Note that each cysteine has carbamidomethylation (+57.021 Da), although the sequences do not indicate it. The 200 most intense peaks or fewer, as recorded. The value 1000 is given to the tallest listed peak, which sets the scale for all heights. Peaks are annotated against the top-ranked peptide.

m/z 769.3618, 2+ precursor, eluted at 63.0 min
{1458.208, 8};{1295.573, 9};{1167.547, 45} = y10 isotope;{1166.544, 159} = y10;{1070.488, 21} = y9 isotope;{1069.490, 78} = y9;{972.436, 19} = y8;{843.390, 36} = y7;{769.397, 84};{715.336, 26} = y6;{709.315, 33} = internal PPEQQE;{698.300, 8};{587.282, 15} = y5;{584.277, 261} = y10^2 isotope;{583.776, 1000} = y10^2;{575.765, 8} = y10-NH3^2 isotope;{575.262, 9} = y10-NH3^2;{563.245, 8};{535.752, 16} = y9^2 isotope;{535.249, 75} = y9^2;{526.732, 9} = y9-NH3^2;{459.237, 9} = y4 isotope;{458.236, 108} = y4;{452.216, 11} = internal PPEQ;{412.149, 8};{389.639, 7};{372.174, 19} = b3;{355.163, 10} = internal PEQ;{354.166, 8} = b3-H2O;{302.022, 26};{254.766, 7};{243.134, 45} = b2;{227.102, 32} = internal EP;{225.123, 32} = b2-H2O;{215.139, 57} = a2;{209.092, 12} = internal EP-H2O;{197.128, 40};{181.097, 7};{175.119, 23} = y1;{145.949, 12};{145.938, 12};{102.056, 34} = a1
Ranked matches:
1) ELEPPEQQEPGER	secure, 99%
PTMs: none | Calculated mass: 1536.7056 Da | Mass error: +2.2 ppm | Explained intensity: 90% | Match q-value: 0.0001 | From protein: Integrin alpha-7 (ITGA7, Q13683) | Taxon: Homo sapiens | Order not shown by the fragments: E1-L2, P10-E12

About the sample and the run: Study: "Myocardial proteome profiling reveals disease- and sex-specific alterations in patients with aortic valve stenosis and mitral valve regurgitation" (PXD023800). Organism(s): Homo sapiens. Left ventricular myocardial biopsies from patients with aortic valve stenosis, mitral valve regurgitation and healthy donor hearts were profiled by label-free proteomics to find disease- and sex-specific protein changes. Individual samples were measured on an Orbitrap Fusion, and a pooled reference peptide mix from all groups was measured on a Q Exactive HF-X. Conditions of this sample: run type: pooled QC; method: Q Exactive HF-X, label-free data-dependent acquisition, unfractionated. Protease: trypsin. MS/MS fragmentation: HCD.